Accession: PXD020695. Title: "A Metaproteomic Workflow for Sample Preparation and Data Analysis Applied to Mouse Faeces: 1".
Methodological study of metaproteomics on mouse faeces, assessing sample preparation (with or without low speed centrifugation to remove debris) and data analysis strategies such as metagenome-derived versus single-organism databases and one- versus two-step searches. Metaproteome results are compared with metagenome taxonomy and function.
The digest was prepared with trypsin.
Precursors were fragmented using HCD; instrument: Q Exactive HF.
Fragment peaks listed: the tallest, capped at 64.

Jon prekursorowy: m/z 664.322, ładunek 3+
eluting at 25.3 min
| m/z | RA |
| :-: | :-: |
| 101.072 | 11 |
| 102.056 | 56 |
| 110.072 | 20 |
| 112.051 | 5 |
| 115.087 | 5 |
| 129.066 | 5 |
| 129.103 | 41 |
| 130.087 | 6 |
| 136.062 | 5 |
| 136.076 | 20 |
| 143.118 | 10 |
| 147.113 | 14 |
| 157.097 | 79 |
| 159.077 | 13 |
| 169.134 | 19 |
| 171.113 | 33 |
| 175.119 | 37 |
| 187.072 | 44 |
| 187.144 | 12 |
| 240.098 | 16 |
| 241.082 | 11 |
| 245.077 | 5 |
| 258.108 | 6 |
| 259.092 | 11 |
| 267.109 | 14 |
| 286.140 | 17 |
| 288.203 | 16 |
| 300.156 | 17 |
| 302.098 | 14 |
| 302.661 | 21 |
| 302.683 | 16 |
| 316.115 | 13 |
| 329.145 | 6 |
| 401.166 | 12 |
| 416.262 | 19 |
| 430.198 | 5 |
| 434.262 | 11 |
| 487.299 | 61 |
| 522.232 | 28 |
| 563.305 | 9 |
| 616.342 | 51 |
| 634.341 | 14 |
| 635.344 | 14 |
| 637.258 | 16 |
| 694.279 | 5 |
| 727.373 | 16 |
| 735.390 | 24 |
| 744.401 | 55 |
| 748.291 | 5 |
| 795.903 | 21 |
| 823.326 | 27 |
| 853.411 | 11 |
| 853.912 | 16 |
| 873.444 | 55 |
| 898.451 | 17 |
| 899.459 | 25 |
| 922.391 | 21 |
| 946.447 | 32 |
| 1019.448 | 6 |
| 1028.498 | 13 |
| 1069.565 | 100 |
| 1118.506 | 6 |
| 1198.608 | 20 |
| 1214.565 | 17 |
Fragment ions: {"Q immonium": 101.072, "E immonium": 102.056, "H immonium": 110.072, "a2": 129.103, "b2": 157.097, "int. GE-CO": 159.077, "y1": 175.119, "int. GE": 187.072, "int. EQ-H2O": 240.098, "int. ED": 245.077, "int. EQ": 258.108, "int. HE": 267.109, "b3": 286.140, "y2": 288.203, "int. GED": 302.098, "int. QEA": 329.145, "b4": 401.166, "y3": 416.262, "y4": 487.299, "y5": 616.342, "y6-NH3": 727.373, "y6": 744.401, "y14++": 795.903, "y15++": 853.411, "y15++ iso1": 853.912, "y7": 873.444, "b9": 922.391, "y17++": 946.447, "b10": 1019.448, "y9": 1069.565, "b11": 1118.506, "y10": 1198.608}
Best candidate: VGEDGPTHEPVEQEAQLR - medium, 65% or VGEDGPTHEPVEQEAQIR - very low, 35%
Precursor neutral mass: 1989.944 Da